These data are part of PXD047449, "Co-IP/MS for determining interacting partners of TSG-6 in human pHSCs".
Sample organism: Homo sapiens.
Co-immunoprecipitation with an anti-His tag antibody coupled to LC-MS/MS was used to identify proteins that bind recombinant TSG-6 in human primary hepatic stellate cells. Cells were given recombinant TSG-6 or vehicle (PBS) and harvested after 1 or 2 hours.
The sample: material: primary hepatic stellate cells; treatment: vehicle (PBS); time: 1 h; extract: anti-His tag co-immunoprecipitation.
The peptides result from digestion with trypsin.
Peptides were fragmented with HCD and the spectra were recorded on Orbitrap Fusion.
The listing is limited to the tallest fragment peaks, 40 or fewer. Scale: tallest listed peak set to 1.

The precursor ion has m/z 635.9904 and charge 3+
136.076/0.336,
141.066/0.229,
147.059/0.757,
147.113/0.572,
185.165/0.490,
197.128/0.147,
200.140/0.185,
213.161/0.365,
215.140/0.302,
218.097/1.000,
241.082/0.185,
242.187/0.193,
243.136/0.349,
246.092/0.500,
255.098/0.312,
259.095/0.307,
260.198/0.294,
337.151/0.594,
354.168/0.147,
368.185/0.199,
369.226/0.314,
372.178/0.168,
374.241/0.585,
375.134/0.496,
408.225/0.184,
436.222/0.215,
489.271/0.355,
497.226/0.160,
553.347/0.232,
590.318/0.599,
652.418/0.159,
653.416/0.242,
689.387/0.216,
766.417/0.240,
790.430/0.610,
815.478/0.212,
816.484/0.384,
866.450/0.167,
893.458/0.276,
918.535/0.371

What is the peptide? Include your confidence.
1) C(+71.04)AELEEELKTVTN(+0.98)NLK 0.90
2) C(+71.04)AELEEELKTVTNN(+0.98)LK 0.10

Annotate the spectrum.
  218.097 a(2)
  147.059 a(1)
  790.430 y(7)
  590.318 y(5)
  374.241 y(3)
  147.113 y(1)
  246.092 b(2)
  375.134 b(3)
  918.535 y(8)
  489.271 y(4)
  243.136 internal EL
  259.095 internal EE
  215.140 internal EL-CO
  260.198 y(2)
  766.417 y(13)++
  689.387 y(6)
  242.187 y(2)-H2O
  241.082 internal EE-H2O
  372.178 internal ELE
  866.450 y(15)++
  354.168 internal ELE-H2O

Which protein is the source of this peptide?
Tropomyosin alpha-1 chain (TPM1, P09493), residues 190 to 205.

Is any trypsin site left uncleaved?
The count is 1, after K9.

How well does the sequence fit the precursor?
The calculated m/z comes out at 635.9873, for an error of +4.9 ppm.

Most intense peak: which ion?
m/z 218.097 is assigned as a(2), that is, the first 2 residues (CA), charge 1+, minus CO.